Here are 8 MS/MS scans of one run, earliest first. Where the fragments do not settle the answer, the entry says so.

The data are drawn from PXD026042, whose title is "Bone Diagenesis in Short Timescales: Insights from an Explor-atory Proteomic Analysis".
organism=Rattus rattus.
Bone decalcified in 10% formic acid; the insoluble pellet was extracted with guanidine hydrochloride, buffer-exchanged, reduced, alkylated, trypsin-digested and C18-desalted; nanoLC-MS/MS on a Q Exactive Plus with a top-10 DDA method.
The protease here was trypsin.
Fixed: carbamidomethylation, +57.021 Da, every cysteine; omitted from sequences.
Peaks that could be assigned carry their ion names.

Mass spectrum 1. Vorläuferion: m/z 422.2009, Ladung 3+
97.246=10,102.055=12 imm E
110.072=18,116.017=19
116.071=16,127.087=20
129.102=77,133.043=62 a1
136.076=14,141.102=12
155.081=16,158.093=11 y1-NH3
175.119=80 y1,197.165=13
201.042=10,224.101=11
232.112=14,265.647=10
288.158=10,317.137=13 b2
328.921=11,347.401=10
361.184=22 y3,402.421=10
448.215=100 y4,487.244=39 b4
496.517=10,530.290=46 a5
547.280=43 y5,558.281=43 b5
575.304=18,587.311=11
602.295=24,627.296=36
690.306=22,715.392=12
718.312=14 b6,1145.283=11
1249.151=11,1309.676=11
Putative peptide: CRIGACVSGER [high, 99%]

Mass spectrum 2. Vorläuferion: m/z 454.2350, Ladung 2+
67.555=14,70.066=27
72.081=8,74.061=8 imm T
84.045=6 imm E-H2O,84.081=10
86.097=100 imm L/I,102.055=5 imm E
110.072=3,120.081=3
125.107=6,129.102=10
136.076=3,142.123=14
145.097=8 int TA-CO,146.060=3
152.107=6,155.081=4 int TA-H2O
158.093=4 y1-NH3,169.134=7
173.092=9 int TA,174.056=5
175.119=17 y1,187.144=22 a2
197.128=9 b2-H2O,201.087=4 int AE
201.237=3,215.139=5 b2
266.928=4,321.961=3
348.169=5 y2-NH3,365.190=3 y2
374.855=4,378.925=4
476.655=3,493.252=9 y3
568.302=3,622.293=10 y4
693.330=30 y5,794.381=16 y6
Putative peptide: LTAEQW[Trp->Kynurenin]R [fairly high, 90%]

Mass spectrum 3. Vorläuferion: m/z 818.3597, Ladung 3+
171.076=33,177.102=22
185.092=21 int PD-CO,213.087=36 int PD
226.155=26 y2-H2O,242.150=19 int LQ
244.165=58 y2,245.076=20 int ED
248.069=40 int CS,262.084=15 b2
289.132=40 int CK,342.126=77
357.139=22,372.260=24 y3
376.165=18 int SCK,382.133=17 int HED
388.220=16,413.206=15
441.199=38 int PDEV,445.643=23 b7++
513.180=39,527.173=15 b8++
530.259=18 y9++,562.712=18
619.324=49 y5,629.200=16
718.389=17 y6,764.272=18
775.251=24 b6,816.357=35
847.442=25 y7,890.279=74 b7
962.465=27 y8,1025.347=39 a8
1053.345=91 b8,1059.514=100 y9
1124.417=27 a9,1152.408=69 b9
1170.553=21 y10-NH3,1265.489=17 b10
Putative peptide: TCSCHEDYVLQPDEVSCKPK with an M+1 precursor [high, 99%]

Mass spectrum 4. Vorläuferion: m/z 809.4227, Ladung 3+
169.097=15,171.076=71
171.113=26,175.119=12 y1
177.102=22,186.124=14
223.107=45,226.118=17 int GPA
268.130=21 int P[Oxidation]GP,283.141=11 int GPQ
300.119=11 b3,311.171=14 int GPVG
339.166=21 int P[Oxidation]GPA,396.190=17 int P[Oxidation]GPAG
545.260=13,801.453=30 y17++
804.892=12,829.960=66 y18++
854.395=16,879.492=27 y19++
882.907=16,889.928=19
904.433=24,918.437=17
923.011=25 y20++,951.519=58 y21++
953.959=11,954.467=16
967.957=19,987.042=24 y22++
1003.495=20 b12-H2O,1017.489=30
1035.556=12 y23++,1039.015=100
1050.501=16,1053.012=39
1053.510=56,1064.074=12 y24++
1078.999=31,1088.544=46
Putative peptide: GEP[Oxidation]GPAGSVGPVGAVGPRGPSGPQGIR [low, 40%]

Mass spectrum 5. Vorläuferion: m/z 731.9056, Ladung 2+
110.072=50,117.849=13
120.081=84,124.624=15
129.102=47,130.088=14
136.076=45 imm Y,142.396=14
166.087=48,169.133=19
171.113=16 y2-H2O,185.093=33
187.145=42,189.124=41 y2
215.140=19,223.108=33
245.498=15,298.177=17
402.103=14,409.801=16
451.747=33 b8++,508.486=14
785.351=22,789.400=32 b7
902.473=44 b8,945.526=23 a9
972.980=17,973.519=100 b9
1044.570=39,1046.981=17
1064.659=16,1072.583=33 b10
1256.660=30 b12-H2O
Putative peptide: GRLYQGNLAVTTLG [medium, 75%]

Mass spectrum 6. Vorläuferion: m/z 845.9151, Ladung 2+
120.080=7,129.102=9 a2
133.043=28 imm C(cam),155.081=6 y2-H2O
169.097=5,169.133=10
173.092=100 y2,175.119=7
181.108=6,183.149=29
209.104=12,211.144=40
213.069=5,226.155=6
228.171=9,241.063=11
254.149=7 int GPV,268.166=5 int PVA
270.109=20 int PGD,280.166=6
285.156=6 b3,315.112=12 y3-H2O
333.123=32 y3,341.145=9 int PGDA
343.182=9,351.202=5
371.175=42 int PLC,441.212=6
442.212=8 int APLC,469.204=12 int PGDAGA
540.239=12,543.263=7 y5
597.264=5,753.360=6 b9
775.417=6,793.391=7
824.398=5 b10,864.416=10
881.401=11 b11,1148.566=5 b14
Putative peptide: VGQPGDAGAAGPVAPLCPG [fairly high, 90%]

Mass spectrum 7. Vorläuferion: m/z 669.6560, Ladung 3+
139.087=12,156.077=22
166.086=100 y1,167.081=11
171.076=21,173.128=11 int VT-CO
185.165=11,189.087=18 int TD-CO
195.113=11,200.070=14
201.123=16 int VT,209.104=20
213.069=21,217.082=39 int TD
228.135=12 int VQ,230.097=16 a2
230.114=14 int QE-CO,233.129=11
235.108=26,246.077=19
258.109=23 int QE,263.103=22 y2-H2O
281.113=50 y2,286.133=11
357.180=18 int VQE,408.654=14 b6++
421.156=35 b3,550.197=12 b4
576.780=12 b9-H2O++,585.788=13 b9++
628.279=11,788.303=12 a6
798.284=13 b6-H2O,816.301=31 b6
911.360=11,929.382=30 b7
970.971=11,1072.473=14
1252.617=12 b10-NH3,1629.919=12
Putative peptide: CPYEEHIKLVQEVTDF [fairly high, 90%]

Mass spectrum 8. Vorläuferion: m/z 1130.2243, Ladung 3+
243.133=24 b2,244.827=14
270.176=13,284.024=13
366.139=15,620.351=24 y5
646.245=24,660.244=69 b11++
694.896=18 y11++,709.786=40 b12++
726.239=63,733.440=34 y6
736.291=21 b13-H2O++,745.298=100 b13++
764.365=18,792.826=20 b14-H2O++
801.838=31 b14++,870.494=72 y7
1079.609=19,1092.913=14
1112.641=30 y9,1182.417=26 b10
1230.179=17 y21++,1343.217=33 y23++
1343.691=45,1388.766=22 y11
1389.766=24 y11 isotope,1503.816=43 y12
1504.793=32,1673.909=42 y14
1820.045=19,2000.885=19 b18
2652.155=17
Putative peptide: ELACDDPETEHVALIAVDYLNKHLLQGFR with a sodium ion in place of a proton (+21.982 Da) (unlocalised) [fairly high, 90%]